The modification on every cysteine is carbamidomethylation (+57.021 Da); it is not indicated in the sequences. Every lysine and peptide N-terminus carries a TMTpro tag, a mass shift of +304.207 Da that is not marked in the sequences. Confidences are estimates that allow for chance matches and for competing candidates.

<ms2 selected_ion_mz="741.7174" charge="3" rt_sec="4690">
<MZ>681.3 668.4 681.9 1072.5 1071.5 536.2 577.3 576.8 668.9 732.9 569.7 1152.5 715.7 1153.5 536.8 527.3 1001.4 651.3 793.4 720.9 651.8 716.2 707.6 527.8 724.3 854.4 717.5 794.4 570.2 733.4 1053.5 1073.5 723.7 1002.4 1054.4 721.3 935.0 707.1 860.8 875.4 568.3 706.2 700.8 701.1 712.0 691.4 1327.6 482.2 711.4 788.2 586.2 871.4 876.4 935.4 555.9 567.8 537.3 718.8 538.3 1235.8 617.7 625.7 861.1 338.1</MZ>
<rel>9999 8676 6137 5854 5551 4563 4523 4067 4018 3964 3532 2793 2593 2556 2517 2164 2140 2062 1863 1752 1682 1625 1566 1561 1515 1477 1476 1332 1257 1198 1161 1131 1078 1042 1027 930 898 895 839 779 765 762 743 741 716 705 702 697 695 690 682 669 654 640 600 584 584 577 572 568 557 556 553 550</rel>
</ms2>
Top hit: WSQSPYVPVSSYTVYR (very high, 99%)
PTMs: only the fixed ones
Cleavages seen: 8 of 15
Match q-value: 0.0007
Organism: Streptomyces formicae
Order taken from the database: W1-Q3, P5-Y6, P8-V9, Y12-V14, Y15-R16
Explained peaks:
338.1	y2+ +YR
701.1	y5+ +YTV
788.2	y6+ +S
875.4	y7+ +S
1071.5	y9+ +PV
536.2	y9++
715.7	y12++ +PYV
706.2	b3+ +WSQ
793.4	b4+ +S
1053.5	b6+ +PY
1152.5	b7+ +V
527.3	y9-H2O++ or b6++
576.8	b7++ or y10-H2O++
1153.5	b7+ 13C

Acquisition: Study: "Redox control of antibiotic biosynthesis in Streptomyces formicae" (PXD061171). This one is from Streptomyces formicae. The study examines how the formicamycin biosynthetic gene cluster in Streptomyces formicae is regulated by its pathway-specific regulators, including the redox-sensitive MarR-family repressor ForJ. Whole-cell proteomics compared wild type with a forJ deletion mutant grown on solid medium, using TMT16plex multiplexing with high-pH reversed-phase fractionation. Proteins were subjected to digestion with trypsin. Mass spectrometer: Orbitrap Eclipse. Fragmentation method: CID. Low-resolution MS/MS; allow 0.5 m/z on fragment masses.